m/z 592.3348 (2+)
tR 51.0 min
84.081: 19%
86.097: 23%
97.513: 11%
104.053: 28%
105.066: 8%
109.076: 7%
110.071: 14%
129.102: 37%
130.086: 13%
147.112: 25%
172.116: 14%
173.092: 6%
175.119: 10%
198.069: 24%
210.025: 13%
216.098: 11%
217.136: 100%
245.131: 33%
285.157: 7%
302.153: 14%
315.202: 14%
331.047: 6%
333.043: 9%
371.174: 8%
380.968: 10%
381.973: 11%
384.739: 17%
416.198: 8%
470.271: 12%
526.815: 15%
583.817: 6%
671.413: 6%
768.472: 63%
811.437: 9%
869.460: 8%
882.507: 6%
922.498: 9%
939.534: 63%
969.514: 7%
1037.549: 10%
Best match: MLGNPSRLPAK - 99%
PTMs: none
Chemical formula: C51H90N16O14S
Monoisotopic mass: 1182.6543 Da
Error: +0.6 ppm
Explained intensity: 74%
Cleavages seen: 7 of 10
Observed mass: 1182.655 Da
Peaks accounted for:
K-NH3 immonium	84.08
L/I immonium	86.10
M immonium	104.05
y1-H2O	129.10
y1-NH3	130.09
y1	147.11
a2	217.14
b2	245.13
LGN internal	285.16
b3	302.15
y3	315.20
y7²⁺	384.74
b4	416.20
y9²⁺	470.27
y10²⁺	526.82
parent-NH3²⁺	583.82
y6	671.41
y7	768.47
b8	869.46
y8	882.51
y9	939.53
b10	1037.55

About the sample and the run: The study covers Homo sapiens and Mus musculus. Enzymatic digestion was performed using trypsin. The measurements were made on Q Exactive.